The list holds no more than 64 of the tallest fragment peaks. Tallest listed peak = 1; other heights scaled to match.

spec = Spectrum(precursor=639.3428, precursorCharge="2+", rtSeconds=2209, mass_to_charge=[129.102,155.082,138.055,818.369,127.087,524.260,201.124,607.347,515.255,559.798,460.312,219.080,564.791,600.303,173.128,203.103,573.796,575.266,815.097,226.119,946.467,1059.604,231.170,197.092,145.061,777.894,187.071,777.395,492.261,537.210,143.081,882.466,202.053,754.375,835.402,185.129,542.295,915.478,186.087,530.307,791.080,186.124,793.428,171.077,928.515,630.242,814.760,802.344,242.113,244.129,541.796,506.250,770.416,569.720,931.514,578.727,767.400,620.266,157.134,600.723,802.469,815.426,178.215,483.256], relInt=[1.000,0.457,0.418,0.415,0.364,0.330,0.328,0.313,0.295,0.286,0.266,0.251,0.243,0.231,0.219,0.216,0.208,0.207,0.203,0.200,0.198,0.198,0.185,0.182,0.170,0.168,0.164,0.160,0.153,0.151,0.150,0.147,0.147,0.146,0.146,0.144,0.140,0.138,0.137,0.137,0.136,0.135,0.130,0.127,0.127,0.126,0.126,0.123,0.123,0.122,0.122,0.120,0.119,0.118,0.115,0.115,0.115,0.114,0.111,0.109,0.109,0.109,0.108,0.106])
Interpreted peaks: 155.08 = b2-CH4SO, 219.08 = b2, 231.17 = y2, 460.31 = y4, 515.26 = b9-H2O++, 524.26 = b9++, 530.31 = y9++, 564.79 = b10-H2O++, 573.80 = b10++, 607.35 = parent-CH4SO++, 754.38 = b7-CH4SO, 802.47 = y7, 818.37 = b7, 882.47 = b8-CH4SO, 931.51 = y8, 946.47 = b8, 1059.60 = y9
Best candidate: AM(ox)KEENVKTVL
Match confidence: 99%
Modified residues: oxidation on M2
Elemental formula: C54H96N14O19S
Theoretical neutral mass: 1276.6697 Da
Bonds covered: 7 of 10
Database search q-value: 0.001
Organism: Homo sapiens
Observed mass: 1276.671 Da

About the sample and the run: Sample: Homo sapiens. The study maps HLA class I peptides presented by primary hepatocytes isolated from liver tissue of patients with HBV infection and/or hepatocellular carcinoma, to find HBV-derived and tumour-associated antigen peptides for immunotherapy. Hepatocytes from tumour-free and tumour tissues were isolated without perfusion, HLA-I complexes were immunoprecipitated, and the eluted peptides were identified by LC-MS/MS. Experimental condition: extract: HLA-I bound peptides (immunoprecipitation). Sample preparation did not include digestion with a protease. Instrument and fragmentation method: Orbitrap Fusion Lumos, HCD.